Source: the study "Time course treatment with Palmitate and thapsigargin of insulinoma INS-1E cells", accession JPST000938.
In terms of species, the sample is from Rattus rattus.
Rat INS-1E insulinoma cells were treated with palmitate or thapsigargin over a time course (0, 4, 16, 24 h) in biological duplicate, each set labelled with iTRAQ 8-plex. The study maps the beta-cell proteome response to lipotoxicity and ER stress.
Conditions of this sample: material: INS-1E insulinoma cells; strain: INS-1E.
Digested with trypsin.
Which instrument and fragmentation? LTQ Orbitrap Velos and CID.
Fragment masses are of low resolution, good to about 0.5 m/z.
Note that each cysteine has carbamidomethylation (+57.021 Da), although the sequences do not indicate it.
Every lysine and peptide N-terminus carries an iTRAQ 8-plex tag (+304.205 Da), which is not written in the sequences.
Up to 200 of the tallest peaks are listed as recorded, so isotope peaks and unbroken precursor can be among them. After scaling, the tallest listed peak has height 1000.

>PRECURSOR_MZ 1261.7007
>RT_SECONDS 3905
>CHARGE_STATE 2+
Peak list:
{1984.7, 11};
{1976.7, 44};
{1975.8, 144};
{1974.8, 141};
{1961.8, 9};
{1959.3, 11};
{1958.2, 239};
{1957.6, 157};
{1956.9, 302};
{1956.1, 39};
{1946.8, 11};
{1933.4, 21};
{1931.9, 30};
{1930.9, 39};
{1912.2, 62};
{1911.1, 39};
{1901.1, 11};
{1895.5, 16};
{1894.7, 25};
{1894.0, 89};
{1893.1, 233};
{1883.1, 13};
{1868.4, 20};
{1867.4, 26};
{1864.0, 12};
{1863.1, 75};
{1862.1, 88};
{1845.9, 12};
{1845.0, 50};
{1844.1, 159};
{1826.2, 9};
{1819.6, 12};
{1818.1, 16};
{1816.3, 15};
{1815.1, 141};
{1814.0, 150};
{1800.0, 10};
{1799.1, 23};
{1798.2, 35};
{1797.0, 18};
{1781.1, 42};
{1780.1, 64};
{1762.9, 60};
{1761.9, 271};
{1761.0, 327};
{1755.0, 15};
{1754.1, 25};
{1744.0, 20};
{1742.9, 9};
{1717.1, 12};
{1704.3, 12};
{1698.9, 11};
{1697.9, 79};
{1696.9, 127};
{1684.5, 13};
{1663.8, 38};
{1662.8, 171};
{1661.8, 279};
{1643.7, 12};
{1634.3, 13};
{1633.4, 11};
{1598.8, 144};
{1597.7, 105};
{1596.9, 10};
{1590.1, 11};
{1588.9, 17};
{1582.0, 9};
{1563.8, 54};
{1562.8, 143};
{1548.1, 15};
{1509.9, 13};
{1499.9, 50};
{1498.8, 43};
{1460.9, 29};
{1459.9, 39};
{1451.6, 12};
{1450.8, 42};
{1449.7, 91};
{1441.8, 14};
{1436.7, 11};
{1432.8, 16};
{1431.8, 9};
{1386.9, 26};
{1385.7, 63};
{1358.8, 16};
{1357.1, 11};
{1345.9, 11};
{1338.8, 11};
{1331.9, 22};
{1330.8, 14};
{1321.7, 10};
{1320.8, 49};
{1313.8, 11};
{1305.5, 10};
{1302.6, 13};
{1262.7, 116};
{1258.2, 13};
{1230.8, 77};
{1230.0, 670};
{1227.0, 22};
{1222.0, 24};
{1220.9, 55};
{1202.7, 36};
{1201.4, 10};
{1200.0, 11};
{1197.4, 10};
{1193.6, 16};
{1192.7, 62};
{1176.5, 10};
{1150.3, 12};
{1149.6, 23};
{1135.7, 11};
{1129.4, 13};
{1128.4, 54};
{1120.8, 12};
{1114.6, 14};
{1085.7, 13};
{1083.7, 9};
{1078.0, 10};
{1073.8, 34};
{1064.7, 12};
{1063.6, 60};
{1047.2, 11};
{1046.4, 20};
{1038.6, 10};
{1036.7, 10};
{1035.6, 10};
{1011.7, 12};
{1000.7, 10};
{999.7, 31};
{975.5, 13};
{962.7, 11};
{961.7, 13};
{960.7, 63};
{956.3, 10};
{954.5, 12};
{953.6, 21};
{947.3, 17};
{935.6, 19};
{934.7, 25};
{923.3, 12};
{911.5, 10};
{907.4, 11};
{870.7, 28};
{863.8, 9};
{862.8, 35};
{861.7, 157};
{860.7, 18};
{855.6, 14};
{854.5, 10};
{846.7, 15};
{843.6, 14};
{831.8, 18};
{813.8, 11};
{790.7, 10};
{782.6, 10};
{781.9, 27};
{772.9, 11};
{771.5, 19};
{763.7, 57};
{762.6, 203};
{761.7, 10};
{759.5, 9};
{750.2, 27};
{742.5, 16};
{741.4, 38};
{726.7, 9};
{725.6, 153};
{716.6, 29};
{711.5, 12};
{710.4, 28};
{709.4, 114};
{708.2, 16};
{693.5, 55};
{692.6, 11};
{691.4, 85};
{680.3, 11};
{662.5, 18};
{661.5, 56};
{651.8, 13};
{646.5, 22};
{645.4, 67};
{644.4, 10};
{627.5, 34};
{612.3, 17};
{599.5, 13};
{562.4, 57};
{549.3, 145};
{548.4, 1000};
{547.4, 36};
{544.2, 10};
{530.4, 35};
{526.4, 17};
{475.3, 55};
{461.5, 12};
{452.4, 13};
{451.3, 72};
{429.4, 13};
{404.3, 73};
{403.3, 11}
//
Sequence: VASM[+15.9949]PQEEQELVVTIPK 0.99
Formula: C97[13C]14H188N26[15N]2O35S | Precursor mass error: -2.2 ppm | Cleavages seen: 15 of 16 | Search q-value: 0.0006 | Protein match: Bromodomain-containing protein 2 (Brd2, Q6MGA9) | Residues: 176-192 | Measured neutral mass: 2521.387 Da | Order not shown by the fragments: P5-Q6
Assigned peaks: 451.3 is y1 | 548.4 is y2 | 661.5 is y3 | 762.6 is y4 | 861.7 is y5 | 960.7 is y6 | 1073.8 is y7 | 1459.9 is y10 | 1814.0 is y13 | 404.3 is b1 | 475.3 is b2 | 562.4 is b3 | 709.4 is b4 | 934.7 is b6 | 1063.6 is b7 | 1192.7 is b8 | 1320.8 is b9 | 1449.7 is b10 | 1562.8 is b11 | 1661.8 is b12 | 1761.0 is b13 | 1862.1 is b14 | 530.4 is y2-H2O | 691.4 is b4-H2O | 1844.1 is b14-H2O | 452.4 is y1 13C | 549.3 is y2 13C | 662.5 is y3 13C | 692.6 is b4-H2O 13C | 710.4 is b4 13C | 763.7 is y4 13C | 862.8 is y5 13C | 935.6 is b6 13C | 961.7 is y6 13C | 1064.7 is b7 13C | 1193.6 is b8 13C | 1321.7 is b9 13C | 1450.8 is b10 13C | 1460.9 is y10 13C | 1563.8 is b11 13C | 1662.8 is b12 13C | 1761.9 is b13 13C | 1815.1 is y13 13C | 1863.1 is b14 13C